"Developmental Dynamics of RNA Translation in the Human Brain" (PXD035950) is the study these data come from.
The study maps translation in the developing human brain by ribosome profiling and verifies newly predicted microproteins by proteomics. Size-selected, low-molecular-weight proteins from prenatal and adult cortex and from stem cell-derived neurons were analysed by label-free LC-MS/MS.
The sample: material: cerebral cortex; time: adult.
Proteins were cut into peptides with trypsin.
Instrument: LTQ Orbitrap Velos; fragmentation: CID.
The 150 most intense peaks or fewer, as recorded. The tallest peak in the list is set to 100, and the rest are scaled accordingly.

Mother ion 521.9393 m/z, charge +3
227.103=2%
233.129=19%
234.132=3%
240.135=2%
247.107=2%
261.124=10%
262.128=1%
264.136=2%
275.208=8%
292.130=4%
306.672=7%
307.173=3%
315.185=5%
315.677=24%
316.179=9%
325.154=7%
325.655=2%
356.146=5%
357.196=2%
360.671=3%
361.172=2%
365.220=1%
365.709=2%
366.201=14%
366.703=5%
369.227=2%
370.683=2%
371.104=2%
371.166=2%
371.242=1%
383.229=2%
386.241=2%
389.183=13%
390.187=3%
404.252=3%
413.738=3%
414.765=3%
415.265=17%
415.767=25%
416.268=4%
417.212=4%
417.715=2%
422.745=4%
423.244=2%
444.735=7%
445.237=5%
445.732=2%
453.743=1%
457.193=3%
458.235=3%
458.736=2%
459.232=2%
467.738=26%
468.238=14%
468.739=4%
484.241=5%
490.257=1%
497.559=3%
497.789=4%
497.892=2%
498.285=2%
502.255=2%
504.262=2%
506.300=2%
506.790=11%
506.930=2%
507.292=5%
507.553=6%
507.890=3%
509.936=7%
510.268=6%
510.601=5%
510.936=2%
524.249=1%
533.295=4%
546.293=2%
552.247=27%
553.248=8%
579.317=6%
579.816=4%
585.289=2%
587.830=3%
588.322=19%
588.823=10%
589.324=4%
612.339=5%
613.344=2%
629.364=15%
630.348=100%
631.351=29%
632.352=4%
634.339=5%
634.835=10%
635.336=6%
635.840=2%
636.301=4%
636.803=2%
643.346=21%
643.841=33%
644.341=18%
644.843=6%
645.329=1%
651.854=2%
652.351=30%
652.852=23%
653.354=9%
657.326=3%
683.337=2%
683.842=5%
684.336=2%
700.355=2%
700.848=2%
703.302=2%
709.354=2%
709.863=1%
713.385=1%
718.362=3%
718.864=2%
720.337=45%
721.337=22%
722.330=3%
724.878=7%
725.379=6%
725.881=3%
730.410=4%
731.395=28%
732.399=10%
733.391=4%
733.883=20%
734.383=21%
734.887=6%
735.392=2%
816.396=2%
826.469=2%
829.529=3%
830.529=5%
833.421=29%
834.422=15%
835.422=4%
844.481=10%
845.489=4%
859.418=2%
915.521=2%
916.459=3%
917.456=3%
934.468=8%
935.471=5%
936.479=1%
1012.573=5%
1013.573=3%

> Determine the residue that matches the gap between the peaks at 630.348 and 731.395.
They sit 101.047 apart, and that matches threonine (T) (residue mass 101.048).

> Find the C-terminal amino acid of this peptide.
K = lysine.

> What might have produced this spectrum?
PYQYPALTPEQ[Deamidated]KK
Reliability: very high, 98%

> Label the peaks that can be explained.
227.103: internal PE | 233.129: a2 | 234.132: a2 iso1 | 261.124: b2 | 262.128: b2 iso1 | 264.136: internal YQ-CO | 275.208: y2 | 292.130: internal YQ | 306.672: y5-H2O^2 | 307.173: y5-H2O^2 iso1 | 315.677: y5^2 | 316.179: y5^2 iso1 | 356.146: internal PEQ[Deamidated] | 357.196: y6-H2O^2 | 366.201: y6^2 | 366.703: y6^2 iso1 | 383.229: internal PALT | 386.241: y3-H2O | 389.183: b3 | 390.187: b3 iso1 | 404.252: y3 | 413.738: y7-H2O^2 | 422.745: y7^2 | 423.244: y7^2 iso1 | 457.193: internal TPEQ[Deamidated] | 484.241: internal PEQ[Deamidated]K | 506.790: y9^2 | 507.292: y9^2 iso1 | 524.249: a4 | 533.295: y4 | 552.247: b4 | 553.248: b4 iso1 | 579.317: y10-H2O^2 | 579.816: y10-H2O^2 iso1 | 588.322: y10^2 | 588.823: y10^2 iso1 | 589.324: y10^2 iso2 | 612.339: y5-H2O | 613.344: y5-H2O iso1 | 630.348: y5 | 631.351: y5 iso1 | 632.352: y5 iso2 | 643.346: y11-H2O^2 | 643.841: y11-NH3^2 | 644.341: y11-NH3^2 iso1 | 644.843: y11-NH3^2 iso2 | 652.351: y11^2 | 652.852: y11^2 iso1 | 653.354: y11^2 iso2 | 700.355: b12-H2O^2 | 700.848: b12-NH3^2 | 709.354: b12^2 | 713.385: y6-H2O | 720.337: b6 | 721.337: b6 iso1 | 724.878: y12-H2O^2 | 725.379: y12-H2O^2 iso1 | 725.881: y12-H2O^2 iso2 | 731.395: y6 | 732.399: y6 iso1 | 733.883: y12^2 | 734.383: y12^2 iso1 | 734.887: y12^2 iso2 | 735.392: y12^2 iso3 | 816.396: b7-NH3 | 826.469: y7-H2O | 833.421: b7 | 834.422: b7 iso1 | 835.422: b7 iso2 | 844.481: y7 | 845.489: y7 iso1 | 915.521: y8 | 916.459: b8-H2O | 917.456: b8-H2O iso1 | 934.468: b8 | 935.471: b8 iso1 | 936.479: b8 iso2 | 1012.573: y9 | 1013.573: y9 iso1

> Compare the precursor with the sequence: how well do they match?
Calculated m/z 521.9400 implies an error of -1.3 ppm.

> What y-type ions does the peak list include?
y2, y3, y4, y5, y6, y7, y8, y9, y10, y11 and y12.